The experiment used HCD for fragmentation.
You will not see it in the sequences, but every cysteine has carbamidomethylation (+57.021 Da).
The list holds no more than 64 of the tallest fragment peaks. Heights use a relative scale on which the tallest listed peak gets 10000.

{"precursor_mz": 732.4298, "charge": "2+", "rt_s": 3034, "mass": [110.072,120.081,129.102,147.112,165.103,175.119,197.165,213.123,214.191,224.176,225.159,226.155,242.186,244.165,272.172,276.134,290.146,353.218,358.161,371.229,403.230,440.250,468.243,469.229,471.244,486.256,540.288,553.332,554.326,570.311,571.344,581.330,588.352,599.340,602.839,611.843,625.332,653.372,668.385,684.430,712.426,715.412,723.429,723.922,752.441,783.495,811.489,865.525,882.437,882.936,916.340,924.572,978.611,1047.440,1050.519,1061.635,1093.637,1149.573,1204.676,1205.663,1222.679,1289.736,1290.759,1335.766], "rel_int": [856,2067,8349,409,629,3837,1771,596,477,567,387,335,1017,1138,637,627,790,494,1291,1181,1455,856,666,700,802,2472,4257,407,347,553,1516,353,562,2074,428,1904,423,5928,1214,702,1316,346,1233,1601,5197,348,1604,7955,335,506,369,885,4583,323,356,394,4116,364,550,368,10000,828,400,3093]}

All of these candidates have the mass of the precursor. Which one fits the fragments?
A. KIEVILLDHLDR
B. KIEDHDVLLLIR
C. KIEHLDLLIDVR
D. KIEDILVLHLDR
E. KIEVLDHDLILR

Choose D, KIEDILVLHLDR.

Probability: 0.99
Fragment assignments: [(1222.679, "y10"), (865.525, "y7"), (653.372, "y5"), (752.441, "y6"), (978.611, "y8"), (540.288, "y4"), (1093.637, "y9"), (175.119, "y1"), (1335.766, "y11"), (486.256, "b4"), (599.340, "b5"), (611.843, "y10^2"), (811.489, "b7"), (723.922, "prec-NH3^2"), (571.344, "a5"), (403.230, "y3"), (712.426, "b6"), (358.161, "internal IED"), (723.429, "prec-H2O^2"), (668.385, "y11^2"), (371.229, "b3"), (242.186, "b2"), (924.572, "b8"), (110.072, "Imm-H"), (1289.736, "b11"), (471.244, "internal IEDI"), (290.146, "y2"), (684.430, "a6"), (469.229, "b4-NH3"), (468.243, "b4-H2O"), (224.176, "b2-H2O"), (1204.676, "y10-H2O"), (353.218, "b3-H2O"), (214.191, "a2"), (602.839, "y10-H2O^2"), (1061.635, "b9"), (225.159, "b2-NH3"), (1205.663, "y10-NH3"), (581.330, "b5-H2O"), (783.495, "a7")]